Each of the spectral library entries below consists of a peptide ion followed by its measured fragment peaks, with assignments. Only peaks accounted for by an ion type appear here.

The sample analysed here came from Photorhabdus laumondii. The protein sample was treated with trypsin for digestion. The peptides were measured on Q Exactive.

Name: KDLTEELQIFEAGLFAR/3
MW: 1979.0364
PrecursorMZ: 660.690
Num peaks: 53
158.093 35 y1-NH3
173.092 21 int. EA-CO
175.119 145 y1
201.088 36 int. EA
214.155 35 int. LQ-CO
229.130 19 y2-NH3
233.165 487 int. IF-CO
242.150 119 int. LQ
244.130 30 b2
246.156 96 y2
249.124 146 int. FE-CO
258.109 18 int. EAG
261.160 194 int. IF
277.119 219 int. FE
318.181 34 int. GLF
348.155 22 int. FEA
353.181 43 int. ELQ-H2O
357.215 51 b3
358.677 35 b6^2
360.141 18 int. TEE
371.194 19 int. ELQ
376.197 47 y3-NH3
393.225 244 y3
415.221 53 b7^2
458.261 37 b4
473.227 49 int. LTEE
479.246 71 b8^2
506.310 125 y4
535.790 44 b9^2
563.331 765 y5
567.312 36 y10-H2O^2
569.294 36 b5-H2O
587.305 79 b5
634.368 933 y6
698.337 51 b6-H2O
716.346 475 b6
745.398 83 y7-H2O
763.410 840 y7
801.434 39 a7
811.423 62 b7-H2O
829.433 338 b7
910.479 999 y8
939.479 76 b8-H2O
940.470 86 b8-NH3
957.490 752 b8
1023.565 320 y9
1052.565 40 b9-H2O
1053.555 56 b9-NH3
1070.574 415 b9
1151.624 19 y10
1200.609 18 b10-NH3
1217.638 36 b10
1218.642 42 b10 isotope
Confidence: 0.99

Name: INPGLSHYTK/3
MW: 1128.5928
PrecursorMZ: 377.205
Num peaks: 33
84.081 59 Imm-K-NH3
86.097 999 Imm-L/I
87.056 37 Imm-N
110.072 20 Imm-H
127.087 30 int. PG-CO
129.103 66 y1-H2O
130.087 33 y1-NH3
136.076 30 Imm-Y
147.113 66 y1
155.082 75 int. PG
200.140 95 a2
211.108 55 b2-NH3
225.099 24 int. SH
228.135 81 b2
248.161 38 y2
268.166 15 int. PGL
301.129 12 int. HY
301.496 33 y8^3
318.161 13 y5^2
388.162 12 int. SHY
395.205 11 int. GLSH
403.214 40 y7^2
411.223 31 y3
442.736 19 y8-H2O^2
451.741 171 y8^2
492.256 28 b9^2
530.272 14 y4-H2O
548.284 17 y4
635.316 45 y5
655.324 12 int. PGLSHY
748.401 24 y6
787.408 14 y7-H2O
805.420 96 y7
Confidence: 0.99

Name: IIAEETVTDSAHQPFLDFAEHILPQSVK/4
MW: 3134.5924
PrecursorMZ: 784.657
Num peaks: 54
227.176 999 b2
231.098 69 int. ET
246.182 77 y2
259.093 65 int. EE
266.125 89 int. HQ
295.141 62 int. PQS-H2O
298.213 241 b3
313.151 62 int. PQS
314.172 72 int. IAE
330.130 215 int. AEE
333.214 115 y3
424.194 69 int. SAHQ
427.258 62 b4
431.176 174 int. AEET
443.213 66 int. IAEE
461.279 315 y4
525.802 88 y9^2
558.326 833 y5
561.320 82 y10^2
634.855 259 y11^2
671.410 425 y6
692.370 123 y12^2
760.390 55 y20^3
794.071 202 y21^3
827.095 131 y22^3
827.426 232 y22^3 isotope
860.776 204 y23^3
861.110 404 y23^3 isotope
870.971 381 y15^2
871.473 443 y15^2 isotope
903.793 260 y24^3
921.557 281 y8
925.994 81 y16-H2O^2
926.493 179 y16-NH3^2
946.812 224 y25^3
970.491 960 y26^3
1003.531 192 y17^2
1008.184 78 y27^3
1008.513 162 y27^3 isotope
1039.047 84 y18^2
1050.605 149 y9
1082.562 153 y19^2
1121.642 124 y10
1140.077 164 y20^2
1176.565 155 b21^2
1190.607 399 y21^2
1191.105 663 y21^2 isotope
1240.143 143 y22^2
1268.700 107 y11
1290.660 151 y23^2
1355.178 63 y24^2
1383.727 118 y12
1496.816 48 y13
1740.939 265 y15
Confidence: 0.99